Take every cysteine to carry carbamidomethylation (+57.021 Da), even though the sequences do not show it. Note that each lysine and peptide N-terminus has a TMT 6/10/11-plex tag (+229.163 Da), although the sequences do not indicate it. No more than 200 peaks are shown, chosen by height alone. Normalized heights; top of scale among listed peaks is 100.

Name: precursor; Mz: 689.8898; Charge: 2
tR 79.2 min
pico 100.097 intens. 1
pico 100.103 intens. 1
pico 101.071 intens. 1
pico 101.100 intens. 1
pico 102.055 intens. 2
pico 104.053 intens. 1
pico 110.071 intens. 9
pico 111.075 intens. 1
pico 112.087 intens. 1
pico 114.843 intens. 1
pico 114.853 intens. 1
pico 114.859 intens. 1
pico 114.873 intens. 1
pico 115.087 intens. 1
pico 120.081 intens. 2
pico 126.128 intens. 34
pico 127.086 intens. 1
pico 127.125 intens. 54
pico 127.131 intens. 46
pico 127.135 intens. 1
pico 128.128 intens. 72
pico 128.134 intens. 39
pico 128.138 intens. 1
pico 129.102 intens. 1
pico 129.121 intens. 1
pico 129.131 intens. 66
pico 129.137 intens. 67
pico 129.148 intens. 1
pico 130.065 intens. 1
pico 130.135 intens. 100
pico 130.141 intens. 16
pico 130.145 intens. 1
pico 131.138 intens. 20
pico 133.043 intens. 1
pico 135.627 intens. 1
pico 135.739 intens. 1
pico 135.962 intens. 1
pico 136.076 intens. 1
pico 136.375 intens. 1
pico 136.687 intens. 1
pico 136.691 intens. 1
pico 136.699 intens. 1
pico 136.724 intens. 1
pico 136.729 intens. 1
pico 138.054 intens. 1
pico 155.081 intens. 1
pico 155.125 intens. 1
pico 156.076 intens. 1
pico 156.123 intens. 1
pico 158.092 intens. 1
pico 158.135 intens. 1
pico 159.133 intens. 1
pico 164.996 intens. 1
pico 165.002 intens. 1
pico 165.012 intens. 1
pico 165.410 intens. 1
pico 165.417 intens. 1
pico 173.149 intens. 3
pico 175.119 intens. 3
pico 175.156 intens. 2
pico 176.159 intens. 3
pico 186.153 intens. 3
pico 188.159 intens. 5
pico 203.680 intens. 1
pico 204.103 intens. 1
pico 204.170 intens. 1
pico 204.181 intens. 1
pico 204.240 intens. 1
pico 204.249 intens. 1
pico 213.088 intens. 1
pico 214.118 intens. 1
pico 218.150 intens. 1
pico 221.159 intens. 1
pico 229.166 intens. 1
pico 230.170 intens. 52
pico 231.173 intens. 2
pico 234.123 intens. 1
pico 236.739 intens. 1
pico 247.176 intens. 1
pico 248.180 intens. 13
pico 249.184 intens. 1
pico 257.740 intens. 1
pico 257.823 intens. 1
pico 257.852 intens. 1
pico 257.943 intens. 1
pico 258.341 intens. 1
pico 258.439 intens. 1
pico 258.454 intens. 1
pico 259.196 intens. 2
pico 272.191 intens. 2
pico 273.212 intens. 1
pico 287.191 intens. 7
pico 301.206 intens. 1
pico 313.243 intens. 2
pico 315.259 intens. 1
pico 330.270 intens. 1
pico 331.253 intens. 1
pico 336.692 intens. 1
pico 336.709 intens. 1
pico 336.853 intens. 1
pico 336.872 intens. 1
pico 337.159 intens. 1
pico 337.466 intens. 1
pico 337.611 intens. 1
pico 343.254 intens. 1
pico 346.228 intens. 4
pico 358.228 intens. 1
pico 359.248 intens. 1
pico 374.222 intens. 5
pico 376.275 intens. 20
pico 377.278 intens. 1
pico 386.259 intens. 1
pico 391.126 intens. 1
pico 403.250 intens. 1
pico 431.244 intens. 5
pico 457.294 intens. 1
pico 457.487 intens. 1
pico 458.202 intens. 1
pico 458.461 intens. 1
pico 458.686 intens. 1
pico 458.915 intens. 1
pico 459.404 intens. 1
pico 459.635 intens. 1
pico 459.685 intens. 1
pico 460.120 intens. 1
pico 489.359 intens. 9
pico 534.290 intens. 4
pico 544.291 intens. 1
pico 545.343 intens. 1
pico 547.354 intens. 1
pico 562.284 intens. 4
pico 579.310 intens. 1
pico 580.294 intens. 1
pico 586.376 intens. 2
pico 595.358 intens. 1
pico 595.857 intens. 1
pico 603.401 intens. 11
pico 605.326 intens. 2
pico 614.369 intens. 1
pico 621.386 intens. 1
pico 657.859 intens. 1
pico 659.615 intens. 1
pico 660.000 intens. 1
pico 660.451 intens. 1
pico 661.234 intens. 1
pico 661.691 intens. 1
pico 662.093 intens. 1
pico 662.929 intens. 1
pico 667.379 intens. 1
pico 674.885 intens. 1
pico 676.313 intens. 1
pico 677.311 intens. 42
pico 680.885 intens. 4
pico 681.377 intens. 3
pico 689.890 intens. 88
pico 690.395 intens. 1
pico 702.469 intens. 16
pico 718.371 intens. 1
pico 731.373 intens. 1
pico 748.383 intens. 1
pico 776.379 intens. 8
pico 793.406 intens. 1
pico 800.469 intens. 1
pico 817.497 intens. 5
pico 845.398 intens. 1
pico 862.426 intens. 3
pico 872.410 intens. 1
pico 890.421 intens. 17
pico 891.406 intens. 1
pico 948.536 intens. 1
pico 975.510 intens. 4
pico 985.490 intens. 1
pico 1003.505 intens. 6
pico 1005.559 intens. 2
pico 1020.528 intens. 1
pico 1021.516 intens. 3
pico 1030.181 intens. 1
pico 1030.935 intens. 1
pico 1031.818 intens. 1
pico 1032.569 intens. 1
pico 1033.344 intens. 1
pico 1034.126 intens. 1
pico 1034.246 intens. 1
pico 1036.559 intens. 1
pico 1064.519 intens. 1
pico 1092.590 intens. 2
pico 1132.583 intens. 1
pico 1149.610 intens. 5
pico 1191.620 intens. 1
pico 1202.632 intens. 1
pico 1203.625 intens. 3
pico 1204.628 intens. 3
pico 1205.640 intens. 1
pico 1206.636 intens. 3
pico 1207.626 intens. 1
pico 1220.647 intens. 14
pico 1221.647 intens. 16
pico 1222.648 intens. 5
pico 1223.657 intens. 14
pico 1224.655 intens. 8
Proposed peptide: GSGMDVNLK
Probability: 99%
Chemical formula: C53[13C]8H105N13[15N]2O18S; Monoisotopic mass: 1377.7692 Da; Cleavages seen: 8 of 8; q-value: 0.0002; From protein: AHNAK nucleoprotein (Ahnak, E9Q616); Observed mass: 1377.765 Da; Residues whose order the peaks leave open: none
Peak assignments: 104.053 M immonium, 126.128 reporter ion, 127.125 reporter ion, 127.131 reporter ion, 127.135 reporter ion, 128.128 reporter ion, 128.134 reporter ion, 128.138 reporter ion, 129.131 reporter ion, 129.137 reporter ion, 130.135 reporter ion, 130.141 reporter ion, 130.145 reporter ion, 131.138 reporter ion, 214.118 internal VN, 230.170 cleaved tag, 231.173 cleaved tag iso1, 259.196 a1, 287.191 b1, 346.228 a2, 359.248 y1-NH3, 374.222 b2, 376.275 y1, 377.278 y1 iso1, 391.126 internal SGMD, 403.250 a3, 431.244 b3, 489.359 y2, 534.290 a4, 562.284 b4, 586.376 y3-NH3, 603.401 y3, 677.311 b5, 680.885 precursor-H2O 2+, 681.377 precursor-NH3 2+, 689.890 precursor 2+, 690.395 precursor 2+ iso1, 702.469 y4, 748.383 a6, 776.379 b6, 800.469 y5-NH3, 817.497 y5, 862.426 a7, 872.410 b7-H2O, 890.421 b7, 948.536 y6, 975.510 a8, 985.490 b8-H2O, 1003.505 b8, 1005.559 y7, 1092.590 y8

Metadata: The sample derives from Mus musculus. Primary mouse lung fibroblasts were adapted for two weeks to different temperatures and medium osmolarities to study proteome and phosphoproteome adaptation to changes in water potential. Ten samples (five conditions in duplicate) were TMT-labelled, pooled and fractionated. Conditions of this sample: material: primary lung fibroblasts; tmt channels: control, hypoosmotic, hyperosmotic, low temperature, high temperature (duplicates) mixed in one run. The proteins were cleaved with trypsin. Which instrument and fragmentation? Q Exactive and HCD.